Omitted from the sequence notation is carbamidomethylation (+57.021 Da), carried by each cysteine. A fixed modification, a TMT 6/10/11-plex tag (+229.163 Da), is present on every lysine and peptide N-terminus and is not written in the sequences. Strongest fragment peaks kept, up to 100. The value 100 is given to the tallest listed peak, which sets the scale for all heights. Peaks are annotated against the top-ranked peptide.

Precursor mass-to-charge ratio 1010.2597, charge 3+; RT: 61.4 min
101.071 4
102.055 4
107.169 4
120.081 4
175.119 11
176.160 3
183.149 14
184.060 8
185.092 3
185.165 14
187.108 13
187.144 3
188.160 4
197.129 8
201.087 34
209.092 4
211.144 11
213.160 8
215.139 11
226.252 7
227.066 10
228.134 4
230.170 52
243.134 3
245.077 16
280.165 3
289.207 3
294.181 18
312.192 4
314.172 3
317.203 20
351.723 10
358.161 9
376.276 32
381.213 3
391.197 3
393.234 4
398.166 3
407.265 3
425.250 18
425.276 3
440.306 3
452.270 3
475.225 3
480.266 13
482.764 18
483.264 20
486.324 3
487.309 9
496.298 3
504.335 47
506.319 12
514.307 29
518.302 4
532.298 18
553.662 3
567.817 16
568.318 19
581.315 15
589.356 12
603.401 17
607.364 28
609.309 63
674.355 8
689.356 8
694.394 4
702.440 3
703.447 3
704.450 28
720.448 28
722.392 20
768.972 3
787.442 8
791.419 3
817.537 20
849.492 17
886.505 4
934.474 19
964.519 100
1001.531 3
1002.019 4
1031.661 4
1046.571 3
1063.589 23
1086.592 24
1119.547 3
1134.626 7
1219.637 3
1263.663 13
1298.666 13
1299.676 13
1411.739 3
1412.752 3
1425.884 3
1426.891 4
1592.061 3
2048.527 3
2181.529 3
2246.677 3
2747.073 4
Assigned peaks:
376.276,y1
504.335,y2
603.401,y3
704.450,y4
817.537,y5
1031.661,y7
1425.884,y11
393.234,b1
506.319,b2
607.364,b3
720.448,b4
849.492,b5
964.519,b6
1063.589,b7
1134.626,b8
1263.663,b9
486.324,y2-18
487.309,y2-17
768.972,y12-17^2
589.356,b3-18
702.440,b4-18
294.181,int(PLT-18)
312.192,int(PLT)
314.172,int(AEL)
358.161,int(LED)
425.276,int(PLTL)
101.071,Imm-Q
102.055,Imm-E
230.170,whole tag
1426.891,y11 isotope
Proposed peptides:
1. YLTLEDVAELVQPSPLTLLTVQK 0.99
Modified residues: only the fixed ones | Chemical formula: C134[13C]8H236N28[15N]2O41 | Monoisotopic mass: 3027.7513 Da | Share of listed intensity explained: 44% | Cleavages seen: 16 of 22 | Protein match: Tripeptidyl-peptidase 1 (Tpp1, O89023) | Species: Mus musculus

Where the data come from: Organism: Mus musculus. The sample: strain: C57BL/6 background; material: tibialis anterior muscle; health: mixed: healthy and Duchenne muscular dystrophy models; multiplexed genotypes: wild type, mdx, mdx52 (3 mice each); fraction: IEF fraction 27. Proteolysis was carried out with trypsin. Spectra were acquired by HCD fragmentation; the instrument was Q Exactive.